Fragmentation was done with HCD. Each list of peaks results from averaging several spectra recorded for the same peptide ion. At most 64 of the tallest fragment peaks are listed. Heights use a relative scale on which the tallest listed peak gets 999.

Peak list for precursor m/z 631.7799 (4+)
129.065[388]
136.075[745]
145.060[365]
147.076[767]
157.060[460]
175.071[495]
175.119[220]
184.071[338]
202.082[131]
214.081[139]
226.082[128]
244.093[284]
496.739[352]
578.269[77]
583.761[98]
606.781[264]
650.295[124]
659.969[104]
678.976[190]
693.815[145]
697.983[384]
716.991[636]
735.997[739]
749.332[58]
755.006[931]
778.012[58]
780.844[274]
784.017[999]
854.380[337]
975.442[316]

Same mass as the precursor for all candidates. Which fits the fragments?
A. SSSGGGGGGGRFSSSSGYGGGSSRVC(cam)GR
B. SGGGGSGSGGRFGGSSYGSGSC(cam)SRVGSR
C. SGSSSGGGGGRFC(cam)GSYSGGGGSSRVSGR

Option A, SSSGGGGGGGRFSSSSGYGGGSSRVC(cam)GR. Number of matched b and y ions: 15 for A, 9 for B and 4 for C.

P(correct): 99%
Identified fragments:
755.006: y25^3
147.076: a2
136.075: immonium Y
735.997: y24^3
716.991: y23^3
175.071: b2
157.060: b2-18
697.983: y22^3
145.060: internal SG
496.739: y10^2
184.071: internal SGG-18
854.380: y17^2
975.442: y10-17
244.093: b3-18
780.844: y16^2
606.781: y12^2
175.119: y1
678.976: y21^3
693.815: y14^2
202.082: internal SGG
650.295: y13^2
659.969: y20^3
578.269: y11^2